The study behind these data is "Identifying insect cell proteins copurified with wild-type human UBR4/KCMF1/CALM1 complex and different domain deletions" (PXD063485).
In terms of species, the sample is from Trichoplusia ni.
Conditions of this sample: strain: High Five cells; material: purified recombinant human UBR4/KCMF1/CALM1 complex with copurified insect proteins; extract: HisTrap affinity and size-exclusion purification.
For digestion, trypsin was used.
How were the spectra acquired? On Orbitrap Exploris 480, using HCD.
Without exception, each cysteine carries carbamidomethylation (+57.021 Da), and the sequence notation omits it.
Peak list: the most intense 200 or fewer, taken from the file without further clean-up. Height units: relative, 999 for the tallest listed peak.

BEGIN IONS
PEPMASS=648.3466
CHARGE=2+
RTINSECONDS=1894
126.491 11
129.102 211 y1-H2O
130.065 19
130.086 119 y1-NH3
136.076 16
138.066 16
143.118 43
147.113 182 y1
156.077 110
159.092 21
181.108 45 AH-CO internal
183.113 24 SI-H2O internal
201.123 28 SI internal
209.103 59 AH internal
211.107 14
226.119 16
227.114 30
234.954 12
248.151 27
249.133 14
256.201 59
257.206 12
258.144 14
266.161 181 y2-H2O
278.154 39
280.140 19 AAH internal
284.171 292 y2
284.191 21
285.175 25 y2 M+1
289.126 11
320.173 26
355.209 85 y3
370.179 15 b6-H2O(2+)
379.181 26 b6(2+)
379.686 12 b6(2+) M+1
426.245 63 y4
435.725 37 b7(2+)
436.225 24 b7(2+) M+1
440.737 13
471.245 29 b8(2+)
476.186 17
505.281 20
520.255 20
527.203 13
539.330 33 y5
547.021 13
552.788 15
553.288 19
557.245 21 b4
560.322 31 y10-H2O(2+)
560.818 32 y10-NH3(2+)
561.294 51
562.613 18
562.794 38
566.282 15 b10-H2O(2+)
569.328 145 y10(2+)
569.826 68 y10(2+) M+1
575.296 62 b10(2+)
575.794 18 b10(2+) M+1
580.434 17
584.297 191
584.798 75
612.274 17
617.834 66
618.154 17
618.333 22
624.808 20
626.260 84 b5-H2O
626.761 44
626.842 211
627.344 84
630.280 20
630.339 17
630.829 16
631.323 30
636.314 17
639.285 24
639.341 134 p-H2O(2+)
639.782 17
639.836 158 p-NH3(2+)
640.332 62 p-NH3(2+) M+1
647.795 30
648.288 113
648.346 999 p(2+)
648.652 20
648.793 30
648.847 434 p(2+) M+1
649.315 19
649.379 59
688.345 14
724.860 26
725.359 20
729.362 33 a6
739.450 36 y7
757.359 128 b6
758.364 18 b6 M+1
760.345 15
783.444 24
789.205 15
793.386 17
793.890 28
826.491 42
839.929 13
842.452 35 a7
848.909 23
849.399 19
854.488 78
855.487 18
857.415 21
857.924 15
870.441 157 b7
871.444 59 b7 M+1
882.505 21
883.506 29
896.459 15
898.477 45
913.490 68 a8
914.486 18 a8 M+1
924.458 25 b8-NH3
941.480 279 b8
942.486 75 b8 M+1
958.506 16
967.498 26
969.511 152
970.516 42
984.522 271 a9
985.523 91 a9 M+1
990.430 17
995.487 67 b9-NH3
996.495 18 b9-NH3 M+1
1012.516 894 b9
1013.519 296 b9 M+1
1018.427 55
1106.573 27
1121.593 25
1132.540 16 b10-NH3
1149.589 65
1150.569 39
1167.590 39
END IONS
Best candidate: [Carbamyl]-DQNRSILAAHK, 90%
Calculated mass: 1294.6742 Da; Precursor mass error: +3.4 ppm; Intensity explained: 68%; Backbone bonds with an ion: 7 of 10; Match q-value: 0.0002; Neutral mass: 1294.679 Da; Residues whose order the peaks leave open: Q2-R4, S5-I6